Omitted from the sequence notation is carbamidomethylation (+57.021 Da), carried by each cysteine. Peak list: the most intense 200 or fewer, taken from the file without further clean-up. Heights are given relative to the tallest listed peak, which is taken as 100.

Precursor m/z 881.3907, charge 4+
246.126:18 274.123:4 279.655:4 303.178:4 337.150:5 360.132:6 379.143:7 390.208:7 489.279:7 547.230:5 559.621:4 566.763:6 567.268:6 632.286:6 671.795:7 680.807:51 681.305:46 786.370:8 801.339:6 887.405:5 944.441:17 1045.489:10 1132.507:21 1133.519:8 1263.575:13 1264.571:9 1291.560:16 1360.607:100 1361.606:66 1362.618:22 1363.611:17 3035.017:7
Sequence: FACGPNEKCQVQDGVQACIPMSTGTCHVSGAR (90%)
Modifications: only the fixed ones | Chemical formula: C142H228N46O49S5 | Monoisotopic mass: 3521.5367 Da | Intensity explained: 94% | Precursor neutral mass: 3521.534 Da | Stretches of unproven order: F1-C3, G4-V11, Q12-I19, C26-H27, G30-R32
Fragment annotation: y3 (303.178), y4 (390.208), y5 (489.279), y7 (786.370), y8 (887.405), y9 (944.441), y10 (1045.489), y11 (1132.507), y11(2+) (566.763), y12 (1263.575), y12(2+) (632.286), y13 (1360.607), y13(2+) (680.807), b3 (379.143), b11 (1291.560), y13-H2O(2+) (671.795), CI-CO internal (246.126), CI internal (274.123), QAC internal (360.132), y11(2+) iso1 (567.268), y13(2+) iso1 (681.305), y11 iso1 (1133.519), y12 iso1 (1264.571), y13 iso1 (1361.606), y13 iso2 (1362.618), y13 iso3 (1363.611)

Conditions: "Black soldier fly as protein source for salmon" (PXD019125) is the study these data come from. Species: Salmo salar. The sample: material: skin mucus; time: 7 weeks of feeding. The digestion used trypsin. Setup: Q Exactive, HCD.